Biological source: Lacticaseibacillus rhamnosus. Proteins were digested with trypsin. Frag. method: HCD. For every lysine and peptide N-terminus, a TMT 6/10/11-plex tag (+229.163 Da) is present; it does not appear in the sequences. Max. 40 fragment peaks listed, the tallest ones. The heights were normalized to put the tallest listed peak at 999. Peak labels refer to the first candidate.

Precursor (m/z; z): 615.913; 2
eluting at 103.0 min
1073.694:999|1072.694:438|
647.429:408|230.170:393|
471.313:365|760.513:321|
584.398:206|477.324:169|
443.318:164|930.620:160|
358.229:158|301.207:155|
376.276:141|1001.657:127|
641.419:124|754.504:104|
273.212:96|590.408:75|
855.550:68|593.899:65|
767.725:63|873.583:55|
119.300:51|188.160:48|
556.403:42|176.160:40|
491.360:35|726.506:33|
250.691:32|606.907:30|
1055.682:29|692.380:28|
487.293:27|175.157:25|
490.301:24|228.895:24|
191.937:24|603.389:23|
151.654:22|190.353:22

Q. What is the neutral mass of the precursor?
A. In daltons, 1229.811, from (m/z − 1.00728) × 2.

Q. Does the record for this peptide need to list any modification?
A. Nope.

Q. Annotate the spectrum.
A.
mz,ion
230.170,intact tag
273.212,a1
301.207,b1
358.229,b2
376.276,y1
443.318,a3
471.313,b3
477.324,y2
556.403,a4
584.398,b4
590.408,y3
606.907,parent-18^2+
641.419,b5
647.429,y4
726.506,a6
754.504,b6
760.513,y5
855.550,b7
930.620,y7

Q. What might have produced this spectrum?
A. AGIIGLTK, confident, 99%

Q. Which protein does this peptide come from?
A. 3-oxoacyl-ACP reductase FabG (E6L36_04190, A0AB74IB51), residues 158 to 165; number of other genes with the same peptide: 2.

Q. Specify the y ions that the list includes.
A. y1, y2, y3, y4, y5 and y7.

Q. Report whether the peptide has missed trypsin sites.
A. It has none.

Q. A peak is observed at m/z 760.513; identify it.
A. You are looking at y5 at m/z 760.513, which corresponds to the last 5 residues (IGLTK), charge 1+.